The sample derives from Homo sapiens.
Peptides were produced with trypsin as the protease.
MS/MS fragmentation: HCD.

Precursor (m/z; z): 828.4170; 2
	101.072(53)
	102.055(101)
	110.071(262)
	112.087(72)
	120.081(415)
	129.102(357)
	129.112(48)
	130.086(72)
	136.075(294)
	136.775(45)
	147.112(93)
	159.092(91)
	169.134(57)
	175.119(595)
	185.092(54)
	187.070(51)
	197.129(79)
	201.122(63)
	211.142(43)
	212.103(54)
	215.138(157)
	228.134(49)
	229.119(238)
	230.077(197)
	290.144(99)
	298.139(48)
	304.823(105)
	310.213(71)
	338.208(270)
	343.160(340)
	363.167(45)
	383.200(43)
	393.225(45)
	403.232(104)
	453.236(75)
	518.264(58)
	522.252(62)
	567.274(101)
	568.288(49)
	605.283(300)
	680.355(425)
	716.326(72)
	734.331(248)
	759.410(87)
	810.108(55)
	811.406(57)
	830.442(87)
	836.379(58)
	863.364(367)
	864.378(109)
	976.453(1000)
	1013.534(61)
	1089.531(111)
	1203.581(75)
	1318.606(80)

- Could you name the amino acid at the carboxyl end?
  Arginine (R).

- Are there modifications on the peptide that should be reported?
  Yes, it is modified: cyclisation to pyroglutamate on the N-terminus.

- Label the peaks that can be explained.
  175.119 -> y1 | 290.144 -> y2 | 403.232 -> y3 | 518.264 -> y4 | 605.283 -> y5 | 734.331 -> y6 | 863.364 -> y7 | 976.453 -> y8 | 1089.531 -> y9 | 1203.581 -> y10 | 1318.606 -> y11 | 338.208 -> b3 | 453.236 -> b4 | 567.274 -> b5 | 680.355 -> b6 | 716.326 -> y6-H2O | 197.129 -> a2 | 310.213 -> a3 | 201.122 -> int. ID-CO | 228.134 -> int. NI | 229.119 -> int. ID | 230.077 -> int. DN | 343.160 -> int. IDN | 101.072 -> Imm-Q | 102.055 -> Imm-E | 112.087 -> Imm-R-NH3 | 129.112 -> Imm-R

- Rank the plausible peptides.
  #1 [-17.0265]-QLIDNILEESDIDR (very likely)

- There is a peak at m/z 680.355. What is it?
  Ion: b6. m/z: 680.355. Corresponds to the first 6 residues (QLIDNI), charge 1+.

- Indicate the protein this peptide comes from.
  Calcium and integrin-binding protein 1 (CIB1, Q99828), residues 151 to 164.